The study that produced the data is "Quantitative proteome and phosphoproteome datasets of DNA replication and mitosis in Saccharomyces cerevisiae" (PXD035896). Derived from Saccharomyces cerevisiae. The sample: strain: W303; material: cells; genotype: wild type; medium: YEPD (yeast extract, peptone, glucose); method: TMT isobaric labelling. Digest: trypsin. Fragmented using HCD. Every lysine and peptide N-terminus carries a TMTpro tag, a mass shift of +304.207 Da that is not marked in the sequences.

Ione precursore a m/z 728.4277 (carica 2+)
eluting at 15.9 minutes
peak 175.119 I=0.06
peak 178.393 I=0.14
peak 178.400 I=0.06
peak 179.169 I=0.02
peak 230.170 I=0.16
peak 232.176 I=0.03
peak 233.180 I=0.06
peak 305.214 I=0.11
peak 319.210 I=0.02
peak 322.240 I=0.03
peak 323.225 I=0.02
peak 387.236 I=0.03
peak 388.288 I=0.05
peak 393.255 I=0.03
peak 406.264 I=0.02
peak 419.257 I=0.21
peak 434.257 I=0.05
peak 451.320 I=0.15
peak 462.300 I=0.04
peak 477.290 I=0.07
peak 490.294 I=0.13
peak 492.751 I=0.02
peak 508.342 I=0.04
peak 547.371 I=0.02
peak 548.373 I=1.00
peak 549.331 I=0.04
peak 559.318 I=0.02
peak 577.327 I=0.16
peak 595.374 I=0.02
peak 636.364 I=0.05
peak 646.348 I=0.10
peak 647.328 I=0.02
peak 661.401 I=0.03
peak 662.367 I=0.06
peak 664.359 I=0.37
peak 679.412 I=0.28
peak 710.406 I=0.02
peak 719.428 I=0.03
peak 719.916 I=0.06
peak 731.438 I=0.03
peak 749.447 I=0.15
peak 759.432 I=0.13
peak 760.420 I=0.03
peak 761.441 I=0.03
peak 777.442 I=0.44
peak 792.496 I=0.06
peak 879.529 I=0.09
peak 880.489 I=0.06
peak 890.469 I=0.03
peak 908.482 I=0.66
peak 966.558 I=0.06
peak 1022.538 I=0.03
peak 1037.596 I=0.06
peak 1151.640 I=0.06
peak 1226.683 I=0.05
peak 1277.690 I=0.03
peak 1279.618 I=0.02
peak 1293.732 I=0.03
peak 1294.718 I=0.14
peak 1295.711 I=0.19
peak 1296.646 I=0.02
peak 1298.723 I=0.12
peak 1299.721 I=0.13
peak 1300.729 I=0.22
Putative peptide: NASSIMPK (confident)
Calculated monoisotopic mass: 1454.8412 Da
From protein: U3 small nucleolar RNA-associated protein 11 (UTP11, P34247)
Protein positions: 180-187
Species: Saccharomyces cerevisiae
Measured neutral mass: 1454.841 Da
Order not fixed by the main ion series: none
Ion assignments:
451.320 y1
548.373 y2
679.412 y3
792.496 y4
879.529 y5
966.558 y6
1037.596 y7
419.257 b1
490.294 b2
577.327 b3
664.359 b4
777.442 b5
908.482 b6
661.401 y3-H2O
559.318 b3-H2O
646.348 b4-H2O
647.328 b4-NH3
759.432 b5-H2O
760.420 b5-NH3
890.469 b6-H2O
462.300 a2
549.331 a3
636.364 a4
749.447 a5
880.489 a6
719.428 precursor-H2O++
719.916 precursor-NH3++
305.214 cleaved tag